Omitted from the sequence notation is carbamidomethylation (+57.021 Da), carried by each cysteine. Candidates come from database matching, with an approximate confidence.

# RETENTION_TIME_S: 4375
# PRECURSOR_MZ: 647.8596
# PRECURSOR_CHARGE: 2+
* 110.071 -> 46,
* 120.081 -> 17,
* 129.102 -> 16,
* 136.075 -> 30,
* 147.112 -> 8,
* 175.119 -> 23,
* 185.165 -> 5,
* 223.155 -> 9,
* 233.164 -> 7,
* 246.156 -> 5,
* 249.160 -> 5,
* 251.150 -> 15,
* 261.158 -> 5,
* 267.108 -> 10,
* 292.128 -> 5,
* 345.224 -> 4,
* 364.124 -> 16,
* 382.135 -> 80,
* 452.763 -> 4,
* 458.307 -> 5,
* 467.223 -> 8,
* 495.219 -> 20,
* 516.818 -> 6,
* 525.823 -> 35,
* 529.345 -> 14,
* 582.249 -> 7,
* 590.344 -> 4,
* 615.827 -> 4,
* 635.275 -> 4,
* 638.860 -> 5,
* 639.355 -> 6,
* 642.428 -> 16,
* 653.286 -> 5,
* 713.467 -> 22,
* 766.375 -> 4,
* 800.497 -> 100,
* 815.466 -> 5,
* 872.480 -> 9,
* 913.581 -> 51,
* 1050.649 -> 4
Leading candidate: DEHLSAIALVAR
Conf.: near certain
PTMs: none
Calculated mass: 1293.7041 Da
Cleavages seen: 11 of 11
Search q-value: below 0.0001
Precursor neutral mass: 1293.705 Da
Order not shown by the fragments: none
Explained peaks:
* 800.497 = y8
* 382.135 = b3
* 913.581 = y9
* 110.071 = Imm-H
* 525.823 = y10(2+)
* 175.119 = y1
* 713.467 = y7
* 495.219 = b4
* 642.428 = y6
* 364.124 = b3-H2O
* 251.150 = int(HL)
* 529.345 = y5
* 267.108 = int(EH)
* 223.155 = int(HL-CO)
* 467.223 = a4
* 582.249 = b5
* 516.818 = y10-H2O(2+)
* 653.286 = b6
* 246.156 = y2
* 458.307 = y4
* 635.275 = b6-H2O
* 766.375 = b7
* 345.224 = y3
* 590.344 = y11(2+)
* 1050.649 = y10

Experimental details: Derived from Marchantia polymorpha. Recorded for this sample: run type: fraction series; material: thallus with rhizoids; pooled conditions: Tak-1, Tak-2, Mpfer-1, Mpmri-1; extract: strong cation exchange fractionation; fraction: SCX fraction 8. Proteins were digested with trypsin. Instrument: Q Exactive Plus (fragmentation by HCD).